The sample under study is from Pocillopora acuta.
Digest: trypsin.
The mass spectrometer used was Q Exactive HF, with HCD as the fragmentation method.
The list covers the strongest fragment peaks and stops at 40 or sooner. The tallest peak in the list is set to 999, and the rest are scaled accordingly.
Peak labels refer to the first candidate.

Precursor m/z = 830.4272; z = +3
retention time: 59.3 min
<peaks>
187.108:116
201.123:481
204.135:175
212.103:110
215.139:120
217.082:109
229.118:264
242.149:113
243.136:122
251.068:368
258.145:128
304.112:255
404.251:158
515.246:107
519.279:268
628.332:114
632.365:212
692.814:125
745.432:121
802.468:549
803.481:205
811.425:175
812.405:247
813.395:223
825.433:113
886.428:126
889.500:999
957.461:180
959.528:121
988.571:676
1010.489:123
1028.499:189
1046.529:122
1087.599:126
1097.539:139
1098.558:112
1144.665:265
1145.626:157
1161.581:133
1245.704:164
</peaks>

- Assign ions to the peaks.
  204.135 = y2; 404.251 = y4; 519.279 = y5; 632.365 = y6; 802.468 = y8; 889.500 = y9; 988.571 = y10; 1144.665 = y12; 1245.704 = y13; 229.118 = b2; 515.246 = b5; 628.332 = b6; 886.428 = b8; 957.461 = b9; 1028.499 = b10; 187.108 = y2-NH3; 1010.489 = b10-H2O; 201.123 = a2; 258.145 = a3; 215.139 = TL internal; 217.082 = SE internal; 243.136 = LE internal

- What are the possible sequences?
  DLGQTLEEAASETGVVSGLIDSIGK 99%

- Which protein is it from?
  FERM domain-containing protein (pdam_00014226, A0A3M6UGJ7, Pocillopora damicornis), residues 1787 to 1811; it is shared, with other genes numbering 1.

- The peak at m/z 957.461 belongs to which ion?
  The peak at m/z 957.461 is assigned to b9, which represents the first 9 residues (DLGQTLEEA), charge 1+.

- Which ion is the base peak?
  The peak at m/z 889.500 is the ion y9, which here means the last 9 residues (SGLIDSIGK), charge 1+.